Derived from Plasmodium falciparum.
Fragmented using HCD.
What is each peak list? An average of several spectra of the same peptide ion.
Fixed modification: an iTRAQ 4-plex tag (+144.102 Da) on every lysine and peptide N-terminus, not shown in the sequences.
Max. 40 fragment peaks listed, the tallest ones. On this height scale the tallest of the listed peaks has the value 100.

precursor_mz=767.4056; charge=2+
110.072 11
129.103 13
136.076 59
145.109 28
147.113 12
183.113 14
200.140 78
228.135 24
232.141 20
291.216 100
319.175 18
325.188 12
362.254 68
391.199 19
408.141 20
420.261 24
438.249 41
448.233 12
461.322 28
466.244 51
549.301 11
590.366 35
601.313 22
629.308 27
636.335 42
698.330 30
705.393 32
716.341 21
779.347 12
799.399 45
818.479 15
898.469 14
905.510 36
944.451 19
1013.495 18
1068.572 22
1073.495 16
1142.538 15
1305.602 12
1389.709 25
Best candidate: SSFYSIDEVAK [near certain]
PTMs: only the fixed ones
Share of listed intensity explained: 62%
Backbone bonds with an ion: 10 of 10
Annotation:
* 291.216 = y1
* 362.254 = y2
* 136.076 = Imm-Y
* 466.244 = b3
* 438.249 = a3
* 905.510 = y7
* 590.366 = y4
* 705.393 = y5
* 698.330 = b5-H2O
* 145.109 = intact tag
* 461.322 = y3
* 629.308 = b4
* 1068.572 = y8
* 601.313 = a4
* 716.341 = b5
* 232.141 = b1
* 944.451 = b7
* 319.175 = b2
* 1073.495 = b8
* 818.479 = y6
* 448.233 = b3-H2O